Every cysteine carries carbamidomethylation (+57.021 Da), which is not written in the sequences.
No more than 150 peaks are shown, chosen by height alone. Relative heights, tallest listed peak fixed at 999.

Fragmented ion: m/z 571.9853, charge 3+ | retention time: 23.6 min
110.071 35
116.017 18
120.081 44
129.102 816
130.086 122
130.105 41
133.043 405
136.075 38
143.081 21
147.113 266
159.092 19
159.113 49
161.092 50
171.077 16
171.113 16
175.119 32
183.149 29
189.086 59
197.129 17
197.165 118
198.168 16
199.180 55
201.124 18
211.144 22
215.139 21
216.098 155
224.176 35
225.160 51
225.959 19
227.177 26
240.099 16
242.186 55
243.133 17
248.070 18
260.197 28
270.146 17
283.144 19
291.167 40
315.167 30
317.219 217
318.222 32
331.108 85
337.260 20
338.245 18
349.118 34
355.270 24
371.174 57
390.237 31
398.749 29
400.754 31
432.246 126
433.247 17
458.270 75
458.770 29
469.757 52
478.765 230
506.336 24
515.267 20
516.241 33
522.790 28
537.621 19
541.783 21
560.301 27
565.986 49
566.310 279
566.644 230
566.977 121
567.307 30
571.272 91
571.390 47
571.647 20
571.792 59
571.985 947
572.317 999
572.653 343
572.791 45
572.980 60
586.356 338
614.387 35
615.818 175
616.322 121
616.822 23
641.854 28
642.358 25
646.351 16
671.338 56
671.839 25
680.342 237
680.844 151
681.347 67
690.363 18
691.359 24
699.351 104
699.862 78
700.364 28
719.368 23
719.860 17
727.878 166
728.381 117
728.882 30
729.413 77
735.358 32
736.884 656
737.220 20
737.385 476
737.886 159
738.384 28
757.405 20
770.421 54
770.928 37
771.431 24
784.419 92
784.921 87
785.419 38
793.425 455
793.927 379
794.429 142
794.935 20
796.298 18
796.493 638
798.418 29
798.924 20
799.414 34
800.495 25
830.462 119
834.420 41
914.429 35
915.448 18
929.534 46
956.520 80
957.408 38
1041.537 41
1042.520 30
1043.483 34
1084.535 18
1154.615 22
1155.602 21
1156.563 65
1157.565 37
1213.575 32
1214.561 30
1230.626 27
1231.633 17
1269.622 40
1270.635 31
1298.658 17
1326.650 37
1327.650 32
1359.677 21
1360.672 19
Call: KLLEGEEDRLVN(deam)GIK - 99%
Mods: deamidation on N12; Theoretical neutral mass: 1712.9309 Da; Mass error: +1.9 ppm; Intensity explained: 66%; Bond coverage: 11 of 14; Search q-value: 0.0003
Peak assignments: 129.102 y1-H2O | 130.086 y1-NH3 | 130.105 y1-H2O isotope | 147.113 y1 | 159.113 y3++ | 171.113 int GI | 199.180 int LL-CO | 215.139 int LE-CO | 224.176 b2-H2O | 225.160 b2-NH3 | 227.177 int LL | 242.186 b2 | 243.133 int LE | 260.197 y2 | 317.219 y3 | 318.222 y3 isotope | 337.260 b3-H2O | 338.245 b3-NH3 | 355.270 b3 | 400.754 y7++ | 432.246 y4 | 433.247 y4 isotope | 458.270 y8++ | 458.770 y8++ isotope | 522.790 y9++ | 565.986 precursor-H2O+++ | 566.310 precursor-NH3+++ | 566.644 precursor-NH3+++ isotope | 566.977 precursor-NH3+++ 2nd isotope | 567.307 precursor-NH3+++ 3rd isotope | 571.985 precursor+++ | 572.317 precursor+++ isotope | 572.653 precursor+++ 2nd isotope | 615.818 y11++ | 616.322 y11++ isotope | 616.822 y11++ 2nd isotope | 641.854 b11++ | 642.358 b11++ isotope | 671.338 y12-H2O++ | 671.839 y12-H2O++ isotope | 680.342 y12++ | 680.844 y12++ isotope | 681.347 y12++ 2nd isotope | 690.363 b12-H2O++ | 719.368 b13-NH3++ | 727.878 b13++ | 728.381 b13++ isotope | 728.882 b13++ 2nd isotope | 736.884 y13++ | 737.385 y13++ isotope | 737.886 y13++ 2nd isotope | 738.384 y13++ 3rd isotope | 784.419 b14++ | 784.921 b14++ isotope | 785.419 b14++ 2nd isotope | 793.425 y14++ | 793.927 y14++ isotope | 794.429 y14++ 2nd isotope | 794.935 y14++ 3rd isotope | 799.414 b7 | 800.495 y7 | 1155.602 y10-H2O | 1230.626 y11 | 1231.633 y11 isotope | 1359.677 y12 | 1360.672 y12 isotope

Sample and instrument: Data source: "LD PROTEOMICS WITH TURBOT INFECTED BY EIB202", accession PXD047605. Sample from Scophthalmus maximus. Conditions of this sample: material: liver lipid droplets; time: 48 hours post-injection; treatment: PBS injection (control). Proteolysis was carried out with trypsin. Mass spectrometer Q Exactive HF, fragmentation HCD.